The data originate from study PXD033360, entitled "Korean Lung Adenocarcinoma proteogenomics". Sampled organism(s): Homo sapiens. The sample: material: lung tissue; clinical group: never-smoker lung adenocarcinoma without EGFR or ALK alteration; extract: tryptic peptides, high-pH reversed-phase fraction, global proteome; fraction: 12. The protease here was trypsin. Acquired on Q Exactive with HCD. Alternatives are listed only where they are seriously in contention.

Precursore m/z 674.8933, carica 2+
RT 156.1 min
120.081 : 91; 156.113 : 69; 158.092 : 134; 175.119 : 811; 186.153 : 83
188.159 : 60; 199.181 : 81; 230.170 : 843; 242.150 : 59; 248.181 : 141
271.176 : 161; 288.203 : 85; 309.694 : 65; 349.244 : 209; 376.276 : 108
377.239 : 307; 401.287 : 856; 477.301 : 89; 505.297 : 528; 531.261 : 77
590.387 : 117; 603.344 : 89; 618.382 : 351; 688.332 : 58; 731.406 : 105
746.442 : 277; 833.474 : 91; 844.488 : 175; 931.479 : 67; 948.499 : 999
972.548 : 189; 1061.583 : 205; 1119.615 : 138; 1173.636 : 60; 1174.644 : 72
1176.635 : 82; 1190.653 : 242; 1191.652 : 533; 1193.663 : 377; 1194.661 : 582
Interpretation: [+229.1629]-FQLQSDLLR (0.99)
Precursor mass error: +0.5 ppm
Backbone bonds with an ion: 8 of 8
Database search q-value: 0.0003
Neutral mass: 1347.772 Da
Stretches of unproven order: none
What each peak is: 948.499 [b6] | 401.287 [y3] | 230.170 [tag ion] | 175.119 [y1] | 505.297 [b2] | 618.382 [b3] | 377.239 [b1] | 746.442 [b4] | 349.244 [a1] | 1061.583 [b7] | 972.548 [y8] | 844.488 [y7] | 271.176 [y2-NH3] | 158.092 [y1-NH3] | 590.387 [a3] | 731.406 [y6] | 833.474 [b5] | 120.081 [Imm-F] | 477.301 [a2] | 603.344 [y5] | 288.203 [y2] | 931.479 [b6-NH3] | 242.150 [internal-QL]